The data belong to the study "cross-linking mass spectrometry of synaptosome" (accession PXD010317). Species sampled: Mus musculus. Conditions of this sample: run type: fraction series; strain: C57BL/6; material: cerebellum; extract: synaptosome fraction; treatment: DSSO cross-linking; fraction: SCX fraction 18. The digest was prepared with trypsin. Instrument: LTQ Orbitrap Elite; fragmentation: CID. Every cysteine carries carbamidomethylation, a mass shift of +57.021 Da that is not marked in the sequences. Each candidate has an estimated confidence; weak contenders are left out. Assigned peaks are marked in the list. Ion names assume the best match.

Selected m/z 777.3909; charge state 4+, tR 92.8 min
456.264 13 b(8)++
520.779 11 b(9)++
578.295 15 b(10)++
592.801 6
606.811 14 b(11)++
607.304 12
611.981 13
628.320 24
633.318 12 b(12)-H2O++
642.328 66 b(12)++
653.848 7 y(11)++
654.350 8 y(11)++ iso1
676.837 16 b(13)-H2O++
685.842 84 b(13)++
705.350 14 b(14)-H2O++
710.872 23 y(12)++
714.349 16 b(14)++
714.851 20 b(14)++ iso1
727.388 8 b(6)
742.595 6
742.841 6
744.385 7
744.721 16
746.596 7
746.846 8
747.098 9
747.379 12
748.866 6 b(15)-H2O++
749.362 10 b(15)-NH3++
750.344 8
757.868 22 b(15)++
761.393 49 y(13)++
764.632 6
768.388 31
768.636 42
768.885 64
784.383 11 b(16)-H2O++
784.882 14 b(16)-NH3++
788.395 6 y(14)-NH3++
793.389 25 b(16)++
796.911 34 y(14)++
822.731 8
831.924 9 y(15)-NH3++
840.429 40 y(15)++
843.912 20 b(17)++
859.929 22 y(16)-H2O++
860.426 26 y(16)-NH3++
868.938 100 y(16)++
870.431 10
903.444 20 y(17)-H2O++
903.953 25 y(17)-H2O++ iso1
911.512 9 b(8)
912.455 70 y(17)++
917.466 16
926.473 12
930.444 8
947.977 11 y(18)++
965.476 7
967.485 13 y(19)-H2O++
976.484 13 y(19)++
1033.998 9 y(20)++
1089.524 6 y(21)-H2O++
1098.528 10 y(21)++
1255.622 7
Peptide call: TRPIMQLAEDGASGSATNSNNHLVEPQIR (0.90)
Modifications: none
Elemental formula: C128H212N42O46S
Precursor mass error: +2.7 ppm
Intensity explained: 73%
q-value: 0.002
Species: Mus musculus
Measured neutral mass: 3105.534 Da
Termini: one end was not made by the enzyme